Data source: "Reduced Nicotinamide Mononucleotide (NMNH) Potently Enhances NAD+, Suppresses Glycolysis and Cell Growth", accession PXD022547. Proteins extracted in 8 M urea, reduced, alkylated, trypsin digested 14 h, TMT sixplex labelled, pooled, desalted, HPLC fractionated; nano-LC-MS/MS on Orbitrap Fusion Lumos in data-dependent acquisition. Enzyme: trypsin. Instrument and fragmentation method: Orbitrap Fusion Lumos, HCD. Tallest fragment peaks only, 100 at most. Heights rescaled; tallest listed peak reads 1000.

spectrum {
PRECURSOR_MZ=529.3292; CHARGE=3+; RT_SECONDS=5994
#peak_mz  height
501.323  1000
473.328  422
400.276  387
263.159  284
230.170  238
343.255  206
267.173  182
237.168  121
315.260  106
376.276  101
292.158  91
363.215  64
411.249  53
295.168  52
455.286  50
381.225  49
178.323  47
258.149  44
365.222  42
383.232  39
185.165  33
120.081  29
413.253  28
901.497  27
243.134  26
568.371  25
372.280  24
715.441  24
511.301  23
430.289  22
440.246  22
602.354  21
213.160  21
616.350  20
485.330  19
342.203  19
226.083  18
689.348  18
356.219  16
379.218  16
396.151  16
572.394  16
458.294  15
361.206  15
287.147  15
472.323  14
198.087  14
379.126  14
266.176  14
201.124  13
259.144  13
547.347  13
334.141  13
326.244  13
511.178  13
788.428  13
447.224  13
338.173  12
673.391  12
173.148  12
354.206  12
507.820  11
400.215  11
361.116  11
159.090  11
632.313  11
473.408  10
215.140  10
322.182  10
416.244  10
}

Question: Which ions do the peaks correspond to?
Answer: y2+ at 473.328, whole tag at 230.170, y2++ at 237.168, y1+ at 376.276, b4+ at 455.286, a2+ at 185.165, F immonium at 120.081, b8+ at 901.497, b5+ at 568.371, b6+ at 715.441, b2+ at 213.160, y3+ at 572.394, b3+ at 326.244

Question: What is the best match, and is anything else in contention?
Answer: IVLELFADIVPK(tmt), probability 0.99

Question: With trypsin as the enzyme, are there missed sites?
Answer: Missed sites: 0.

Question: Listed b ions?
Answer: b2, b3, b4, b5, b6 and b8.

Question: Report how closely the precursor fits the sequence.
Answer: The m/z should be 529.3304 in theory, so the error is -2.3 ppm.